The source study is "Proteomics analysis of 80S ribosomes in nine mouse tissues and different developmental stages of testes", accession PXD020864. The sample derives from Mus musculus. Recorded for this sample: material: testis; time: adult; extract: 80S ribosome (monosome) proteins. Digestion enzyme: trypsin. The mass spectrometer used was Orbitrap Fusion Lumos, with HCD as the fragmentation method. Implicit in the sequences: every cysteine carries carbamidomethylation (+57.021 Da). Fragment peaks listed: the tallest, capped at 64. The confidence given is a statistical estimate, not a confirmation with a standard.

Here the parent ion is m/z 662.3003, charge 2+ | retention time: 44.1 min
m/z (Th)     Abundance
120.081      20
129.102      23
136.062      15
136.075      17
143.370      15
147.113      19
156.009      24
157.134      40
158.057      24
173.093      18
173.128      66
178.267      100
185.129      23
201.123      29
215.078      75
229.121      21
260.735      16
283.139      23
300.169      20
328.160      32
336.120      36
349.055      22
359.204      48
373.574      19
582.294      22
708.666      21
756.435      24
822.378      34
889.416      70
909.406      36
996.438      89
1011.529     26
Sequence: (+43.01)-GGGISSYANDPSR [85%]
Modifications: carbamylation on the N-terminus
Molecular formula: C53H82N18O22
Intensity explained: 35%
From protein: Ectonucleoside triphosphate diphosphohydrolase 2 (Entpd2, O55026)
Protein positions: 79-91
Species: Mus musculus
Neutral mass: 1322.586 Da
Residues whose order the peaks leave open: G1-G2, Y7-D10, P11-R13
Matched peaks:
136.08,imm. Y
158.06,b2+
215.08,b3+
300.17,a4+
328.16,b4+
359.20,y3+
822.38,y7+
909.41,y8+
996.44,y9+